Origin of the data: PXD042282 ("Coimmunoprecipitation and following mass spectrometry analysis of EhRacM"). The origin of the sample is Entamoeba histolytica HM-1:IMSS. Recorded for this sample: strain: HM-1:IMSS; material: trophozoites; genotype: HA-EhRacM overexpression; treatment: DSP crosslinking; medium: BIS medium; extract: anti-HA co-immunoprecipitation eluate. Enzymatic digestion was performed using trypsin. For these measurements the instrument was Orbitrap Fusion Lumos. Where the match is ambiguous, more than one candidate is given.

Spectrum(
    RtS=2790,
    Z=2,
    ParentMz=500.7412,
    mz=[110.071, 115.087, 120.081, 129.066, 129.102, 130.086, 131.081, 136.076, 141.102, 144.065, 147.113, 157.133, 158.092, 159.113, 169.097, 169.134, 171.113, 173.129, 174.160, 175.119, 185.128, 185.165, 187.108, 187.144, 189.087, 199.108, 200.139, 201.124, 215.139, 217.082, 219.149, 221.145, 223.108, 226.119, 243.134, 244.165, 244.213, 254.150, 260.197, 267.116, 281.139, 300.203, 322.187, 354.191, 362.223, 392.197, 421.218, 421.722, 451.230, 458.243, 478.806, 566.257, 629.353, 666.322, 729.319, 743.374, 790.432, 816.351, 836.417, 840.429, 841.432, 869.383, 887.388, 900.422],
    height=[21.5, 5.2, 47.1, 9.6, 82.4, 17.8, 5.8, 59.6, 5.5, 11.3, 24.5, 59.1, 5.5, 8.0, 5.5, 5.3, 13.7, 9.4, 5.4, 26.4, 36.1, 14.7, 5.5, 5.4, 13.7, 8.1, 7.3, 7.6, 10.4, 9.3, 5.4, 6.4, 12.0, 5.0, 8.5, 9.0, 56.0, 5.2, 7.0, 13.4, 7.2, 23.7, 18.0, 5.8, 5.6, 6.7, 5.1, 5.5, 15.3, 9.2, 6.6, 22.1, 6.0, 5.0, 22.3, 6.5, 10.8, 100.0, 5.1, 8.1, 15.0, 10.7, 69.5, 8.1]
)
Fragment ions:
mz,ion
120.08,F immonium
136.08,Y immonium
157.13,a2+
158.09,y1-NH3+
175.12,y1+
185.13,b2+
244.17,a3+
254.15,b3-H2O+
322.19,y2+
451.23,y3+
566.26,y4+
729.32,y5+
816.35,y6+
869.38,y7-H2O+
887.39,y7+
Putative peptide: IASYDEFR
Estimated probability: 0.99
Modified residues: none | Monoisotopic mass: 999.4662 Da | Error: +1.7 ppm | Explained intensity: 47% | Cleavages seen: 7 of 7